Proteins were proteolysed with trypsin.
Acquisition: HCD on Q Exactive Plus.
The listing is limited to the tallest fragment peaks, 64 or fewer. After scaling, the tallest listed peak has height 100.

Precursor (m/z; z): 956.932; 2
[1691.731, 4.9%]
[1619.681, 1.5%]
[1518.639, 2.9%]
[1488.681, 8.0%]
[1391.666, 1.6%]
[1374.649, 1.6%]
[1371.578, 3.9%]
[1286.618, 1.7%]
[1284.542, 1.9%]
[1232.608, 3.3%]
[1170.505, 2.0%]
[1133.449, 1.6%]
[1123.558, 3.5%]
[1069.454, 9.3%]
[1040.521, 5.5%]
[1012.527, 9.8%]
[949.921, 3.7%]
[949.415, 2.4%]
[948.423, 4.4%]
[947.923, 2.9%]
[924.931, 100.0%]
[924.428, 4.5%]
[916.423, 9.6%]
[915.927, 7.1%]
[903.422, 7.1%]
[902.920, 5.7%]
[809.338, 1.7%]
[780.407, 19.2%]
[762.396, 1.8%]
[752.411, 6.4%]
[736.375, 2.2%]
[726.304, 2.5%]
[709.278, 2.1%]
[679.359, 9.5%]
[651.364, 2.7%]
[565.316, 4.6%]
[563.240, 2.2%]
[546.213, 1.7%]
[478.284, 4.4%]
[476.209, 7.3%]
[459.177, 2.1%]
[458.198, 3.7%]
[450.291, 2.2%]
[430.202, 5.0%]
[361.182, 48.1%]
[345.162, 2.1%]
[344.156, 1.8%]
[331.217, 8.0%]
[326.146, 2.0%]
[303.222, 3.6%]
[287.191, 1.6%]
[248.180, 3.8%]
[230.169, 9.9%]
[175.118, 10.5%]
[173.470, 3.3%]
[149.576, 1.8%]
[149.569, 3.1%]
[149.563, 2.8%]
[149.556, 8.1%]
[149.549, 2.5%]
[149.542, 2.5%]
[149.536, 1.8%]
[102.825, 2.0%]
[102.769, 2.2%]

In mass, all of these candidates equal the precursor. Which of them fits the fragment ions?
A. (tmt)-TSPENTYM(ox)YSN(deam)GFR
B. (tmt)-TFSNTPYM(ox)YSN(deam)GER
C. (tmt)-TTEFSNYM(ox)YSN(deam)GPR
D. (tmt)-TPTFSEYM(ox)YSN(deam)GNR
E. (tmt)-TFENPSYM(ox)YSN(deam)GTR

Answer: B, (tmt)-TFSNTPYM(ox)YSN(deam)GER.

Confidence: 99%
Annotation: {"y(1)": 175.118, "y(3)": 361.182, "y(4)": 476.209, "y(5)": 563.240, "y(6)": 726.304, "y(9)": 1133.449, "b(1)": 331.217, "b(2)": 478.284, "b(3)": 565.316, "b(4)": 679.359, "b(5)": 780.407, "b(7)": 1040.521, "y(3)-NH3": 344.156, "y(4)-H2O": 458.198, "y(4)-NH3": 459.177, "y(5)-NH3": 546.213, "y(6)-NH3": 709.278, "y(7)-CH4SO": 809.338, "y(9)-CH4SO": 1069.454, "y(10)-CH4SO": 1170.505, "y(11)-CH4SO": 1284.542, "y(12)-CH4SO": 1371.578, "y(13)-CH4SO": 1518.639, "b(5)-H2O": 762.396, "b(8)-CH4SO": 1123.558, "b(9)-CH4SO": 1286.618, "b(11)-CH4SO": 1488.681, "a(1)": 303.222, "a(2)": 450.291, "a(4)": 651.364, "a(5)": 752.411, "a(7)": 1012.527, "precursor-CH4SO++": 924.931, "precursor-H2O++": 947.923, "precursor-NH3++": 948.423, "cleaved tag": 230.169}